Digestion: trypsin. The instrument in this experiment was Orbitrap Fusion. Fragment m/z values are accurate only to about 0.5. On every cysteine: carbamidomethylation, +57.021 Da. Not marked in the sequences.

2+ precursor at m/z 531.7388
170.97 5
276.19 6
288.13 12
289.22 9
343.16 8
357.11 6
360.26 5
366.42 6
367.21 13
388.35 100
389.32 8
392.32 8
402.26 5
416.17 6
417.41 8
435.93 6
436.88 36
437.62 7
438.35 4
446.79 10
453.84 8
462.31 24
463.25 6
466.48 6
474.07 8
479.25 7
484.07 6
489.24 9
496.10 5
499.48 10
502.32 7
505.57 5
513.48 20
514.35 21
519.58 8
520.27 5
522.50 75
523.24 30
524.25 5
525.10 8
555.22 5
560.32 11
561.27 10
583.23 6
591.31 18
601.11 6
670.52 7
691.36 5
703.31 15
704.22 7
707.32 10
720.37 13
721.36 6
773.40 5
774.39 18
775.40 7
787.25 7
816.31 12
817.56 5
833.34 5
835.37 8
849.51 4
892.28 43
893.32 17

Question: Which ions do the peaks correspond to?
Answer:
* 276.19 = y2
* 462.31 = y4
* 591.31 = y5
* 720.37 = y6
* 835.37 = y7
* 892.28 = y8
* 446.79 = y8^2
* 343.16 = b4
* 787.25 = b8
* 703.31 = y6-NH3
* 583.23 = b6-H2O
* 522.50 = parent-H2O^2
* 463.25 = y4 M+1
* 704.22 = y6-NH3 M+1
* 721.36 = y6 M+1
* 893.32 = y8 M+1

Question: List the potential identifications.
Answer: GLGDEEGETR
Certainty: almost certain, 99%